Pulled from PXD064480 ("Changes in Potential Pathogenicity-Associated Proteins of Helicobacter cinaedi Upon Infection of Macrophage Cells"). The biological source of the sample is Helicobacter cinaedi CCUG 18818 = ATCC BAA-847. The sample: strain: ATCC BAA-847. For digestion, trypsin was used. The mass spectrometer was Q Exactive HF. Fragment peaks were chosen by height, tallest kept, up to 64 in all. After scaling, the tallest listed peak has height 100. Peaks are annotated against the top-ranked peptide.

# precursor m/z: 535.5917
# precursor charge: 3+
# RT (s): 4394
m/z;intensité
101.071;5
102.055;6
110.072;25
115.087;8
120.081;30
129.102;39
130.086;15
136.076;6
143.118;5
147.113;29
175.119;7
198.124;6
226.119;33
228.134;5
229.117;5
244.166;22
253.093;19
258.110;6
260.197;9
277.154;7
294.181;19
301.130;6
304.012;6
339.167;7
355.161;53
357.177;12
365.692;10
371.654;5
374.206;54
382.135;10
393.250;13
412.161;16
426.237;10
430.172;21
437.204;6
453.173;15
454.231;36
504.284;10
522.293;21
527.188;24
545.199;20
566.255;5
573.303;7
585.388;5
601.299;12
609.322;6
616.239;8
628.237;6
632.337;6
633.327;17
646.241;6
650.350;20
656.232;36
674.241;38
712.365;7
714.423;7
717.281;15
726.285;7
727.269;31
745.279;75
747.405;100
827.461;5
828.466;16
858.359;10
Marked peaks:
mz,ion
147.11,y1+
294.18,y2+
393.25,y3+
522.29,y4+
650.35,y5+
747.41,y6+
374.21,y6++
430.17,b3+
545.20,b4+
674.24,b5+
745.28,b6+
858.36,b7+
129.10,y1-H2O+
130.09,y1-NH3+
277.15,y2-NH3+
504.28,y4-H2O+
632.34,y5-H2O+
633.33,y5-NH3+
365.69,y6-NH3++
412.16,b3-H2O+
527.19,b4-H2O+
656.23,b5-H2O+
727.27,b6-H2O+
102.06,a1+
717.28,a6+
198.12,int(PQ-CO)
226.12,int(PQ)
229.12,int(EV)
253.09,int(HD)
258.11,int(QE)
301.13,int(YH)
339.17,int(QEV-H2O)
355.16,int(PQE)
357.18,int(QEV)
382.14,int(HDE)
453.17,int(HDEA)
454.23,int(PQEV)
601.30,int(PQEVF)
101.07,Q immonium
110.07,H immonium
120.08,F immonium
136.08,Y immonium
Putative peptide: EYHDEALPQEVFK
Est. probability: 99%
Next best: nothing close
Precursor mass error: +0.9 ppm
Protein: Phosphomethylpyrimidine synthase (thiC, A0AAI8MNZ5)
Position in protein: 410-422
Residues the ladder does not order: E1-H3